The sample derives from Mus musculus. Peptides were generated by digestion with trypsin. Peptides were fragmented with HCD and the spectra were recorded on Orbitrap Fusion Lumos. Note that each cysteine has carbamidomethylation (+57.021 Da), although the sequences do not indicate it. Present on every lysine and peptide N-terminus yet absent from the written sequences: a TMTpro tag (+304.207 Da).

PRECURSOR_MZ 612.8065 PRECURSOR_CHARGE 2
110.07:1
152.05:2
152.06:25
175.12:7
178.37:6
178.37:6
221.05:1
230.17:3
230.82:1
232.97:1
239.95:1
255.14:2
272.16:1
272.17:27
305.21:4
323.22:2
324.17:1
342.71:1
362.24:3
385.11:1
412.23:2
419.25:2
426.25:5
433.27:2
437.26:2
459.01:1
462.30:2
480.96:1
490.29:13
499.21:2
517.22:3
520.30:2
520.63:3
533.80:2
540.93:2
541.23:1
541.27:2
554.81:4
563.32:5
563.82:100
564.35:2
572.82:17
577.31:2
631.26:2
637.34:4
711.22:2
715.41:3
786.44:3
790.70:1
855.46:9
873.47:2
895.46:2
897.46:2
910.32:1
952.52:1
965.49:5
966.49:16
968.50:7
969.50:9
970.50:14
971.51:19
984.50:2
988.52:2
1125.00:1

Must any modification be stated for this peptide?
Yes. Reportable: phosphorylation on S6.

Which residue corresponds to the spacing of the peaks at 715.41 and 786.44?
Gap of 71.03 observed, consistent with residue mass 71.04 for alanine (A).

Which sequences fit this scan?
GQPQAS(ph)PR [0.99]

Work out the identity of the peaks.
{"y1": 175.12, "y2-NH3": 255.14, "y2": 272.17, "tag ion": 305.21, "b1": 362.24, "y4-H3PO4": 412.23, "a2": 462.30, "b2": 490.29, "p-H3PO4++": 563.82, "y6-H3PO4": 637.34, "b4": 715.41, "b5": 786.44, "b6-H3PO4": 855.46, "b7-H3PO4": 952.52}

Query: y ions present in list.
y1 and y2.